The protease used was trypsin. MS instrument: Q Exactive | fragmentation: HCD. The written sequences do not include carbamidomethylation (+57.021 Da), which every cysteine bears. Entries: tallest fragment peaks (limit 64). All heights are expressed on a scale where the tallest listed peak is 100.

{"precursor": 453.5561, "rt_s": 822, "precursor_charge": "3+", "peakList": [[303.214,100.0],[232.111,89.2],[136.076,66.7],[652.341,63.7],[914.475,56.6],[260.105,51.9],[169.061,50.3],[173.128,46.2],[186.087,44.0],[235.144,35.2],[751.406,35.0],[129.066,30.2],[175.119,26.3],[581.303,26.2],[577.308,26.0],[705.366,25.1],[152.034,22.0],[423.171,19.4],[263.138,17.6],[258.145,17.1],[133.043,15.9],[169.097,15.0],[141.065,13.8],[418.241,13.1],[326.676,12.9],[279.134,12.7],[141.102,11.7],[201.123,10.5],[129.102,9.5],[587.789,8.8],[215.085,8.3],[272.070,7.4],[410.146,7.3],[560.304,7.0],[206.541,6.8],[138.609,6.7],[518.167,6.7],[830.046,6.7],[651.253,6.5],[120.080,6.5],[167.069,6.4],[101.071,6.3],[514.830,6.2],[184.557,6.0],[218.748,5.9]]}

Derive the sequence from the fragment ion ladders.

The 3+ precursor at m/z 453.5561 corresponds to a neutral mass of 1357.646 Da.

y series (read from the C-terminus; start 19.018, water plus a proton):
y1 175.119: +156.101 = R
y2 303.214: +128.095 = K
y3 418.241: +115.027 = D
y4 581.303: +163.062 = Y
y5 652.341: +71.038 = A
y6 751.406: +99.065 = V
y7 914.475: +163.069 = Y
The whole peptide (MH+) lies 444.18 above the last y ion, matching a gap (residues unknown)

The steps fix [444.18 Da]YVAYDKR, where a mass stands for residues that they leave open.

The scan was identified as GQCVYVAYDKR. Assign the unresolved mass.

GQC[Carbamidomethyl]V accounts for the 444.18 gap (calc. 444.179).
Whole peptide: calculated 1357.645 Da, measured 1357.646.

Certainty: 99%
Fragment ions: 101.071 imm Q | 133.043 imm C(cam) | 136.076 imm Y | 169.061 b2-NH3 | 175.119 y1 | 186.087 b2 | 232.111 CV-CO internal | 235.144 VY-CO internal | 260.105 CV internal | 263.138 VY internal | 303.214 y2 | 326.676 y5²⁺ | 418.241 y3 | 423.171 CVY internal | 581.303 y4 | 652.341 y5 | 751.406 y6 | 914.475 y7